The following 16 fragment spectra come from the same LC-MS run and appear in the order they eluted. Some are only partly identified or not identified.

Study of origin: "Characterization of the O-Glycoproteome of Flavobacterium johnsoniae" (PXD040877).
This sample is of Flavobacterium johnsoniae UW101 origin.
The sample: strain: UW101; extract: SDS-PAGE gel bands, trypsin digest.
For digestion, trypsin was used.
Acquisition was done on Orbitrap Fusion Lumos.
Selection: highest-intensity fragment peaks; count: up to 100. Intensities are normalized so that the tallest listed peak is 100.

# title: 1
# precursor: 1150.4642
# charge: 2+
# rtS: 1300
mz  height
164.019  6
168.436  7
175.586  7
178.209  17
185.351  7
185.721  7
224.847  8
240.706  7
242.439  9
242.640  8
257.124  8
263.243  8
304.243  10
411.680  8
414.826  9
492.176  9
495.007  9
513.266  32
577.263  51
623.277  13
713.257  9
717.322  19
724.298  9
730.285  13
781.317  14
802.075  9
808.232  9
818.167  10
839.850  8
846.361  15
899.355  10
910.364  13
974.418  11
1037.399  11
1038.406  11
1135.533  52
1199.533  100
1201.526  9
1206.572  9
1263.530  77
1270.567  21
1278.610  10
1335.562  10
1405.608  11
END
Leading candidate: MTSGDQQM[+15.9949]AAPQQEGMPDM[+31.9898]AK
Certainty: 0.25
Lower-ranked matches: MTSGDQQM[+15.9949]AAPQQEGM[+31.9898]PDMAK [0.15]
The peaks do not settle the modification site.
Peaks accounted for, taking the likeliest candidate:
b_5	492.176
y_6	724.298
b_7-H2O	730.285
y_7	781.317
y_8	910.364
b_10	1037.399
y_9	1038.406
y_11	1263.530
y_13	1405.608

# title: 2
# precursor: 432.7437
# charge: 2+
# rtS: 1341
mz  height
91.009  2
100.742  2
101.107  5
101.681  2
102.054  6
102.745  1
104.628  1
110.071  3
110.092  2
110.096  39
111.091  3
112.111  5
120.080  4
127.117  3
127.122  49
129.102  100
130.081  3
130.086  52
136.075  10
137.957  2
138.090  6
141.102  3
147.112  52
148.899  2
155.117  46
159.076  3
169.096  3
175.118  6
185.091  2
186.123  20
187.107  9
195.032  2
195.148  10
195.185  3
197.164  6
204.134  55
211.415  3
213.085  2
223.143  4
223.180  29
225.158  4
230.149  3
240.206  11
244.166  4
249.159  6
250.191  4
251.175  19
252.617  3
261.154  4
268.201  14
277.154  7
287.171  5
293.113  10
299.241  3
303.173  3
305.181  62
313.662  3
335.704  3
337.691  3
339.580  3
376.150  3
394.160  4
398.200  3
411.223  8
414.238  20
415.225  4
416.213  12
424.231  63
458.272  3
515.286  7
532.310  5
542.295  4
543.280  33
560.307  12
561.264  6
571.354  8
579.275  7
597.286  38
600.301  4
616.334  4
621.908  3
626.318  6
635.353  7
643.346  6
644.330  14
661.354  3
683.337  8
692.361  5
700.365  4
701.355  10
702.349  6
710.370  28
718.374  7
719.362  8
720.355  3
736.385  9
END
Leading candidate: [+26.0157]-KLYETGK
Certainty: 0.90
Matched intensity: 74%; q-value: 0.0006; Source protein: Coproporphyrinogen-III oxidase (Fjoh_2542, A5FGU6); Location: 269-275
Peaks accounted for:
immonium K	101.107
immonium E	102.054
a_1	127.122
y_1-H2O	129.102
y_1-NH3	130.086
immonium Y	136.075
y_1	147.112
b_1	155.117
int(TG)	159.076
y_2-H2O	186.123
y_2-NH3	187.107
y_2	204.134
a_2	240.206
int(LY-CO)	249.159
b_2-H2O	250.191
b_2-NH3	251.175
b_2	268.201
int(LY)	277.154
y_3-H2O	287.171
int(YE)	293.113
y_3	305.181
int(YET-H2O)	376.150
int(YET)	394.160
b_3-NH3	414.238
y_4-H2O	416.213
p-NH3²⁺	424.231
a_4	532.310
b_4-H2O	542.295
b_4-NH3	543.280
b_4	560.307
y_5-H2O	579.275
y_5	597.286
b_5-H2O	643.346
b_5-NH3	644.330
b_5	661.354
y_6-H2O	692.361
b_6-H2O	700.365
b_6-NH3	701.355
y_6	710.370
b_6	718.374

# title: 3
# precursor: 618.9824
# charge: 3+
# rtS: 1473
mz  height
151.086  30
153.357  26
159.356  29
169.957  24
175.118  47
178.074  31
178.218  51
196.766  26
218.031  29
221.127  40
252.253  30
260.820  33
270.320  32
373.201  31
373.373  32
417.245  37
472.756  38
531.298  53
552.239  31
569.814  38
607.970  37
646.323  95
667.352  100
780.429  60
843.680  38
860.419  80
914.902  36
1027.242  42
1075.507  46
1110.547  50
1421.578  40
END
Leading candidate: [+26.0157]-LRNEQLSQDVDNKNR
Certainty: 0.80
Peaks accounted for:
y_1	175.118
y_6²⁺	373.201
y_4	531.298
y_5	646.323
b_5	667.352
b_6	780.429
y_7	860.419
y_9	1075.507
b_9	1110.547

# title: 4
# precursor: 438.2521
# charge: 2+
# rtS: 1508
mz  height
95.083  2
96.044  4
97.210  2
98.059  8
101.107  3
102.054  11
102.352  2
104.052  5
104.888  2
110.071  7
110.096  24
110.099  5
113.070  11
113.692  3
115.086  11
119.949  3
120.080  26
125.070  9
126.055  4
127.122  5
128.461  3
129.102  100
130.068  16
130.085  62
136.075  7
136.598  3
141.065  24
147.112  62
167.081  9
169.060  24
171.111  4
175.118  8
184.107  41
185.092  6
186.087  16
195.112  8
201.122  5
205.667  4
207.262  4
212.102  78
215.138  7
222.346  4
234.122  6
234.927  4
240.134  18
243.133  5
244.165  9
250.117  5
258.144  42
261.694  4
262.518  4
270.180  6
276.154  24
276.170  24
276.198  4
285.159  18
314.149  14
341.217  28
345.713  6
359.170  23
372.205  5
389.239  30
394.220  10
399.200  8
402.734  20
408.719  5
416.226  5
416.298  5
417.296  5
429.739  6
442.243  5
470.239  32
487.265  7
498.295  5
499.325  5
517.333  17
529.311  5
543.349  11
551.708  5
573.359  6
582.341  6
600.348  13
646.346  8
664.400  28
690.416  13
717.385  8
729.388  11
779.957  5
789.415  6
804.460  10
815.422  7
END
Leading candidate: unknown

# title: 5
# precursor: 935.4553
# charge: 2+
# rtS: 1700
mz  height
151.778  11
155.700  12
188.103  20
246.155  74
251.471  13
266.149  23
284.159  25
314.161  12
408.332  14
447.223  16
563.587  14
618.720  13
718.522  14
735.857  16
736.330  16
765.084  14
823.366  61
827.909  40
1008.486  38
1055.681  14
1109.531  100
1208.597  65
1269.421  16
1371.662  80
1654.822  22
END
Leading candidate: NTPSVYVTK[+57.0215]SGGGFGDAR
Certainty: 0.75
Peaks accounted for:
a_2	188.103
y_2	246.155
int(PSV-H2O)	266.149
int(PSV)	284.159
int(PSVY)	447.223
y_8	736.330
y_9	823.366
y_16²⁺	827.909
y_10	1008.486
y_11	1109.531
y_12	1208.597
y_13	1371.662
y_16	1654.822

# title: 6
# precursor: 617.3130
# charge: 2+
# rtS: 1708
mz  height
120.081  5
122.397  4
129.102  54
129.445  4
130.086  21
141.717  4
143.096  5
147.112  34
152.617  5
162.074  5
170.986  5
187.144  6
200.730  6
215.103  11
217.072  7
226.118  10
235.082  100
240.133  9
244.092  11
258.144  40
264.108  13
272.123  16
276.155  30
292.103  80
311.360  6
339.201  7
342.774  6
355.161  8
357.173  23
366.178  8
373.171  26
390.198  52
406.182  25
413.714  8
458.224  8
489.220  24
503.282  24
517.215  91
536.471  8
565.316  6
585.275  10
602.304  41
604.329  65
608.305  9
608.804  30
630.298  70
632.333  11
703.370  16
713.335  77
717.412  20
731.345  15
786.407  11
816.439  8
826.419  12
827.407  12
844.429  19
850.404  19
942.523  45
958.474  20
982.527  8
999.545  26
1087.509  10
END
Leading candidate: HN[-17.0265]GPQITLNEK
Certainty: 0.75
Peaks accounted for:
y_1-H2O	129.102
y_1-NH3	130.086
y_1	147.112
b_2-H2O	217.072
int(PQ)	226.118
b_2	235.082
int(NE)	244.092
y_2-H2O	258.144
a_3	264.108
y_2	276.155
b_3	292.103
int(PQI)	339.201
b_7-H2O²⁺	357.173
b_7²⁺	366.178
y_3-NH3	373.171
y_3	390.198
b_8-H2O²⁺	413.714
int(TLNE)	458.224
a_5	489.220
y_4	503.282
b_5	517.215
a_6	602.304
y_5	604.329
p-H2O²⁺	608.305
p-NH3²⁺	608.804
b_6	630.298
b_7-H2O	713.335
y_6	717.412
b_7	731.345
a_8	816.439
b_8-H2O	826.419
b_8-NH3	827.407
b_8	844.429
y_8	942.523
b_9	958.474
y_9-NH3	982.527
y_9	999.545
b_10	1087.509

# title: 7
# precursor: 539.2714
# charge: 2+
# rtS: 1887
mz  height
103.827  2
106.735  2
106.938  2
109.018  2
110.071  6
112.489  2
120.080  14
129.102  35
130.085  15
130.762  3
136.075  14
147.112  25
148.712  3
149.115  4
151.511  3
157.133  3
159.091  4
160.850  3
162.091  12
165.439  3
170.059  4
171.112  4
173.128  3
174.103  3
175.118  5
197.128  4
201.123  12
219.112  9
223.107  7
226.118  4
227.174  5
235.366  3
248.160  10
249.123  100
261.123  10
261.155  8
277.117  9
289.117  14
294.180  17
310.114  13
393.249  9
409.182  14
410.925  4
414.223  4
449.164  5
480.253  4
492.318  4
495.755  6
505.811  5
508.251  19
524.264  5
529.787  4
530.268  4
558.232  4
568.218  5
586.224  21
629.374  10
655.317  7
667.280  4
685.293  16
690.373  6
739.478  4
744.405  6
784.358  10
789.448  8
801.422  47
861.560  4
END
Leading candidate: [+26.0157]-SYGDHVVFK
Certainty: 0.85
Matched intensity: 64%; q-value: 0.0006; Source protein: Probable ATP-binding protein YbiT (Fjoh_0106, A5FNS7); Location: 336-344
Peaks accounted for:
immonium H	110.071
immonium F	120.080
y_1-H2O	129.102
y_1-NH3	130.085
immonium Y	136.075
y_1	147.112
a_2	249.123
b_2	277.117
y_2	294.180
int(GDH)	310.114
y_3	393.249
int(GDHV)	409.182
b_4	449.164
y_4	492.318
p-H2O²⁺	530.268
a_5	558.232
b_5-H2O	568.218
b_5	586.224
y_5	629.374
b_6-H2O	667.280
b_6	685.293
y_6	744.405
b_7	784.358
y_7	801.422

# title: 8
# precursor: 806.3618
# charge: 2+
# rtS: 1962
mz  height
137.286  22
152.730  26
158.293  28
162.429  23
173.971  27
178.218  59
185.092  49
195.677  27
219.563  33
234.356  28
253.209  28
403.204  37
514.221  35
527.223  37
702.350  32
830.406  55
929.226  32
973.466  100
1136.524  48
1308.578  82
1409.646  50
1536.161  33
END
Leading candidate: TTTGDYE[+14.0157]QDLAGGNR
Certainty: 0.90
Matched intensity: 45%; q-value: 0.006; Source protein: Protein translocase subunit SecY (secY, A5FN01); Location: 252-266
Peaks accounted for:
b_2-H2O	185.092
y_4	403.204
y_7	702.350
y_8	830.406
y_9	973.466
y_10	1136.524
y_12	1308.578

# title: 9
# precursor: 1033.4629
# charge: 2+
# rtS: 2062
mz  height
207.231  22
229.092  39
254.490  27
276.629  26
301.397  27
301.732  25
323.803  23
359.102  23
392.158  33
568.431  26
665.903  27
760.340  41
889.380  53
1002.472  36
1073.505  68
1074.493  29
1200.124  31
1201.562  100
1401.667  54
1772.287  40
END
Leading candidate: NNYSADSIQALEGM[+15.9949]EH[+15.9949]VR
Certainty: 0.35
Peaks accounted for:
b_2	229.092
b_3	392.158
y_6	760.340
y_7	889.380
y_8	1002.472
y_9	1073.505
y_10	1201.562
y_12	1401.667

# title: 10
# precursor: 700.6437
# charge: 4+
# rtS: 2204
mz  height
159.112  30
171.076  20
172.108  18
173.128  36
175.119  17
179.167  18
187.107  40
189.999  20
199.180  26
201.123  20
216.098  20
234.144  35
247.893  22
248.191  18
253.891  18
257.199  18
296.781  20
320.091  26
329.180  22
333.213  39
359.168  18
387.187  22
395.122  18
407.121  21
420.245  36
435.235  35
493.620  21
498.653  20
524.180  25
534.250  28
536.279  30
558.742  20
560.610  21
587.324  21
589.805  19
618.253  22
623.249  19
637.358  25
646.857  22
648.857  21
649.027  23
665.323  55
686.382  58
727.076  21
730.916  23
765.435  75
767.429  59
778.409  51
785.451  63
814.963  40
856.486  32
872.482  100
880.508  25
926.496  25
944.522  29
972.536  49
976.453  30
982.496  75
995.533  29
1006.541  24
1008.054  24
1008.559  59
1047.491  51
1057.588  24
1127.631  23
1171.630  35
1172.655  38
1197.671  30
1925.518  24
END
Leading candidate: KTNLTGAVASIDVAK[+57.0215]TIGSRPLTDVSK
Certainty: 0.40
Peaks accounted for:
y_2	234.144
int(TNL)	329.180
y_3	333.213
int(ASID)	387.187
y_12²⁺	637.358
b_7	686.382
y_14²⁺	765.435
b_8	785.451
y_15²⁺	814.963
b_9	856.486
y_16²⁺	872.482
b_10-NH3	926.496
y_18²⁺	972.536
y_19²⁺	1008.054
y_20²⁺	1057.588
b_12	1171.630
y_11	1172.655

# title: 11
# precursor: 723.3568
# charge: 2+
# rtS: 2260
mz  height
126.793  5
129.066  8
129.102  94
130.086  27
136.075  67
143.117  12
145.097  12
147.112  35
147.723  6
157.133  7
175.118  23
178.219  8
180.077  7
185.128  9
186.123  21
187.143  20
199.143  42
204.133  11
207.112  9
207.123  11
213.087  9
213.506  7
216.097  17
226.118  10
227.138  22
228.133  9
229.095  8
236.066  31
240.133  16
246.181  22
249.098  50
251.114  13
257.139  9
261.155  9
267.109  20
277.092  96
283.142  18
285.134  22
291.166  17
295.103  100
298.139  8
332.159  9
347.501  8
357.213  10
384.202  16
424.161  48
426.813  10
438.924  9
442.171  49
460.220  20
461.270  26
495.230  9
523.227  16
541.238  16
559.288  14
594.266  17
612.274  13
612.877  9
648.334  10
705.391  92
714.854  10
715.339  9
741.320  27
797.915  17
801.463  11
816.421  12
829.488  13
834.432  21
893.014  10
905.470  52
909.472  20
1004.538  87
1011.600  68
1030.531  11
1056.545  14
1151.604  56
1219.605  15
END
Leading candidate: [+42.0106]-DHFVAEPFSQVK
Certainty: 0.85
Matched intensity: 59%; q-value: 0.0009; Source protein: NADH-quinone oxidoreductase subunit F (nuoF, A5FKK2); Location: 436-447
Peaks accounted for:
y_1-H2O	129.102
y_1-NH3	130.086
y_1	147.112
int(SQ)	216.097
int(QV)	228.133
y_2	246.181
int(HF-CO)	257.139
a_2	267.109
b_2-H2O	277.092
int(HF)	285.134
b_2	295.103
int(AEP)	298.139
int(PFS)	332.159
y_3-NH3	357.213
int(HFV)	384.202
b_3-H2O	424.161
b_3	442.171
int(PFSQ)	460.220
y_4	461.270
b_4-H2O	523.227
b_4	541.238
int(PFSQV)	559.288
b_5-H2O	594.266
b_5	612.274
y_6	705.391
b_6	741.320
y_7-H2O	816.421
y_7	834.432
y_8	905.470
y_9	1004.538
y_10	1151.604

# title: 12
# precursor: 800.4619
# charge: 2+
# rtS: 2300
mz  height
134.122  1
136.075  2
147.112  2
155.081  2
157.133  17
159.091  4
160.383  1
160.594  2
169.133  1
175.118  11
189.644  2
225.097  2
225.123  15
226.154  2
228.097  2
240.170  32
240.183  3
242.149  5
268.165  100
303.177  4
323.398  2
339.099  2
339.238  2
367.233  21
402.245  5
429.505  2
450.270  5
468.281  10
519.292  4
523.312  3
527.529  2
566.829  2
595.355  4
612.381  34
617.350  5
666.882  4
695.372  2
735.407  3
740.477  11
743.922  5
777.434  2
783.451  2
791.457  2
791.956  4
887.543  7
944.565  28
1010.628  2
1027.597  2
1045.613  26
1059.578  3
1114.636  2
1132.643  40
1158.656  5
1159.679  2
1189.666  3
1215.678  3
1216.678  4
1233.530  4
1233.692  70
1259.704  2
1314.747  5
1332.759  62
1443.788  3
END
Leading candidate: [+26.0157]-IQVTSTGFKPIVQR
Certainty: 0.65
Peaks accounted for:
y_1	175.118
int(KP)	226.154
a_2	240.170
b_2	268.165
y_2	303.177
a_3	339.238
b_3	367.233
y_3	402.245
b_4-H2O	450.270
b_4	468.281
y_9²⁺	523.312
y_10²⁺	566.829
y_5-NH3	595.355
y_5	612.381
y_11²⁺	617.350
y_12²⁺	666.882
b_7-H2O	695.372
y_6	740.477
p-H2O²⁺	791.457
p-NH3²⁺	791.956
y_7	887.543
y_8	944.565
y_9-H2O	1027.597
y_9	1045.613
y_10-H2O	1114.636
y_10	1132.643
y_11-H2O	1215.678
y_11	1233.692
y_12-H2O	1314.747
y_12	1332.759
y_13-NH3	1443.788

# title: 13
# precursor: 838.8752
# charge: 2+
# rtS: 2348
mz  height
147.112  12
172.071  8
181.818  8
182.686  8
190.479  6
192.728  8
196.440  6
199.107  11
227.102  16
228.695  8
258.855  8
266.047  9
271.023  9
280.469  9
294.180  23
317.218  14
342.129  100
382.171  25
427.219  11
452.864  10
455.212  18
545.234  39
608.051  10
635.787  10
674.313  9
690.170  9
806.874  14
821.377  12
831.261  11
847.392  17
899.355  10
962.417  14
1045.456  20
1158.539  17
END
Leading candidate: [+26.0157]-EADLLM[+15.9949]DHDYDGIK
Certainty: 0.90
Matched intensity: 51%; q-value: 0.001; Source protein: Cytochrome c, class I (Fjoh_2538, A5FGW1); Location: 107-120
Peaks accounted for:
y_1	147.112
a_2	199.107
b_2	227.102
y_3	317.218
b_3	342.129
a_4	427.219
b_4	455.212
p-CH4SO²⁺	806.874
y_7	847.392
y_8	962.417
y_9-CH4SO	1045.456
y_10-CH4SO	1158.539

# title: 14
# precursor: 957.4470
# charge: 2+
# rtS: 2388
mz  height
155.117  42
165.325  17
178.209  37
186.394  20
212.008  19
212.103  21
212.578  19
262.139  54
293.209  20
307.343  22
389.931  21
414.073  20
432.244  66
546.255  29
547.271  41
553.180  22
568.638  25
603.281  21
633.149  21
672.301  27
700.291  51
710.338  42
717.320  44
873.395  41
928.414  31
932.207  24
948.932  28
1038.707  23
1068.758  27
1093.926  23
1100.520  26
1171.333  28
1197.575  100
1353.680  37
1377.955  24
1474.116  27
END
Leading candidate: [+26.0157]-KDEFGNPNIYYDGLDK
Certainty: 0.90
Matched intensity: 56%; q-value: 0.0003; Source protein: Electron transport protein SCO1/SenC (Fjoh_1663, A5FJC0); Location: 197-212
Peaks accounted for:
b_1	155.117
int(NP)	212.103
y_2	262.139
y_4	432.244
b_4	546.255
y_5	547.271
b_5	603.281
b_6-NH3	700.291
y_6	710.338
b_6	717.320
y_7	873.395
b_8	928.414
p-NH3²⁺	948.932
y_9	1100.520
y_10	1197.575

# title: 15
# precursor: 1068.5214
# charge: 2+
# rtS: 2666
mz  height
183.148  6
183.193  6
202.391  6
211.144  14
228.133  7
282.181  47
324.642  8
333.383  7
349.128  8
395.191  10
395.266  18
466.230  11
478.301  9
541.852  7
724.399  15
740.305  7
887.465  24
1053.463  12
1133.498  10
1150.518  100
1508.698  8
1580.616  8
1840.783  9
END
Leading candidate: [+26.0157]-IAALTNNYVPPAEAC[+57.0215]NTYK
Certainty: 0.40
Peaks accounted for:
a_2	183.148
b_2	211.144
b_3	282.181
int(PPAE)	395.191
b_4	395.266
int(PPAEA)	466.230
b_5-H2O	478.301
b_7	724.399
b_8	887.465
y_9	1053.463
y_10-NH3	1133.498
y_10	1150.518
y_13-H2O	1508.698

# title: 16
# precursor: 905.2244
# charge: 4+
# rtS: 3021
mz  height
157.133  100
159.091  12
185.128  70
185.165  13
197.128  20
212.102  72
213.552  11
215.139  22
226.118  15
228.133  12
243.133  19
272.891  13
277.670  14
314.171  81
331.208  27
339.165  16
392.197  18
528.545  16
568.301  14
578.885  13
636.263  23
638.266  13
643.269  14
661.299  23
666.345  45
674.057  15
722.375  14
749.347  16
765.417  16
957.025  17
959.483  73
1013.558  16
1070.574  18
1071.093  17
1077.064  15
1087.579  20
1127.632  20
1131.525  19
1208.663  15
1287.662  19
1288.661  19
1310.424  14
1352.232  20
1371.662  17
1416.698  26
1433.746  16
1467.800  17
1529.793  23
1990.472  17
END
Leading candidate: AIEINPNYTN[+0.9840]AYLNLAALKLEAEKPIIDEMNK
Certainty: 0.45
Lower-ranked matches: AIEINPNYTNAYLNLAALKLEAEKPIIDEMNK isolated at M+1 [0.15]; AIEIN[+0.9840]PNYTNAYLNLAALKLEAEKPIIDEMNK [0.10]; AIEINPN[+0.9840]YTNAYLNLAALKLEAEKPIIDEMNK [0.10]
Source protein: Tetratricopeptide TPR_2 repeat protein (Fjoh_2585, A5FGQ1); Location: 325-356
Peaks accounted for, taking the likeliest candidate:
a_2	157.133
b_2	185.128
int(NP)	212.102
int(IE-CO)	215.139
int(IN)	228.133
int(IE)	243.133
b_3	314.171
y_3	392.197
y_5	636.263
y_6	749.347
y_17²⁺	957.025
y_8	959.483
y_18²⁺	1013.558
y_19²⁺	1070.574
y_9	1087.579
b_10	1131.525
y_21²⁺	1208.663
y_11	1287.662
y_11 13C	1288.661
y_24²⁺	1352.232
y_12	1416.698
y_25²⁺	1433.746
y_13	1529.793